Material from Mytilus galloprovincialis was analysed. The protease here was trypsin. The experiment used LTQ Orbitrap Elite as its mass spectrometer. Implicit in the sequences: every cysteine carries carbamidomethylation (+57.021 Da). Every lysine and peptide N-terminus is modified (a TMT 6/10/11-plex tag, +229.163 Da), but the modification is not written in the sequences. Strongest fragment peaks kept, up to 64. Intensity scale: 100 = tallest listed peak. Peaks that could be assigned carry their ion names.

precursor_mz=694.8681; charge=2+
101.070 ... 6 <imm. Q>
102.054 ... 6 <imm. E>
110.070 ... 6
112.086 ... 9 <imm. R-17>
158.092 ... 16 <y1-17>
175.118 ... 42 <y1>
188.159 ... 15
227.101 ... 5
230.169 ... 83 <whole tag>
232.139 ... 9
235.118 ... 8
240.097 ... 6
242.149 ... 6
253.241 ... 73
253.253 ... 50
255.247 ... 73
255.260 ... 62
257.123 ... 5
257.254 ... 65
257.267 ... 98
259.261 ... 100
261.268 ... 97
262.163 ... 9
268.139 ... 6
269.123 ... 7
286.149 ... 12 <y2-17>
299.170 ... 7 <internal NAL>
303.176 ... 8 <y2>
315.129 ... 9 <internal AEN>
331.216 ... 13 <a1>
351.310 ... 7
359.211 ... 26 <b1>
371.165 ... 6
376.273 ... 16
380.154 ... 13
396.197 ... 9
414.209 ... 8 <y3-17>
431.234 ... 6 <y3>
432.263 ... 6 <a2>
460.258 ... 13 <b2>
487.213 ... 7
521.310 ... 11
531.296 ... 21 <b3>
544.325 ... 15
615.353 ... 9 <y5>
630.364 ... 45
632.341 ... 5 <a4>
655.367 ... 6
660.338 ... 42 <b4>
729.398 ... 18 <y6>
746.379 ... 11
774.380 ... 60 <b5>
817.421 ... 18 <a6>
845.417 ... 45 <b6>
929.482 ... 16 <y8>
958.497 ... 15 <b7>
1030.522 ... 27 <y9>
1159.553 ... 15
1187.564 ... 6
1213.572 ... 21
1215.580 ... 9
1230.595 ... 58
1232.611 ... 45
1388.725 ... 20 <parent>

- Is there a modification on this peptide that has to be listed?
  No modifications to list.

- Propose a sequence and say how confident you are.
  ETAENALQQR [confident, 99%]

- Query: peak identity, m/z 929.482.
  m/z 929.482 is due to y8, that is, the last 8 residues (AENALQQR), charge 1+.

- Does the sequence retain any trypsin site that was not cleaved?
  Zero missed sites.